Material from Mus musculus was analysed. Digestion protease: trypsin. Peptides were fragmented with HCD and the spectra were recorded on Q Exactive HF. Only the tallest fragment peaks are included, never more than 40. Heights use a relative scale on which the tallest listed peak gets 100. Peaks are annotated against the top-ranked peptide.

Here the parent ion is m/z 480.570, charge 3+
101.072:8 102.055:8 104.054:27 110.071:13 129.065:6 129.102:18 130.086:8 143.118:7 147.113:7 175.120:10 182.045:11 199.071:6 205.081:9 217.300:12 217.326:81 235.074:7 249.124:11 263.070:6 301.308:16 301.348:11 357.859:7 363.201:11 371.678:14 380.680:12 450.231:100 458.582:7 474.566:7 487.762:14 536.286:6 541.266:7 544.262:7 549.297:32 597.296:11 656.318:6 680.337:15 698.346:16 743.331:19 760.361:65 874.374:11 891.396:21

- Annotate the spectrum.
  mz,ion
175.12,y1+ +R
363.20,y3+ +TS
450.23,y4+ +S
549.30,y5+ +V
680.34,y6+ +M
656.32,y12++
760.36,b7+
380.68,b7++
891.40,b8+ +M
541.27,b5-NH3+
743.33,b7-NH3+
371.68,b7-H2O++
874.37,b8-NH3+
101.07,a1+
474.57,p-H2O+++
104.05,imm. M

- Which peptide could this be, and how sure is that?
    QTRTASDMVSTSR 0.99

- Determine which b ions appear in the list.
  b7 and b8.

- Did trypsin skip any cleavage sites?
  Yes: after R3 (1 in all).

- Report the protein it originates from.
  26S proteasome non-ATPase regulatory subunit 12 (Psmd12, Q9D8W5), residues 53 to 65.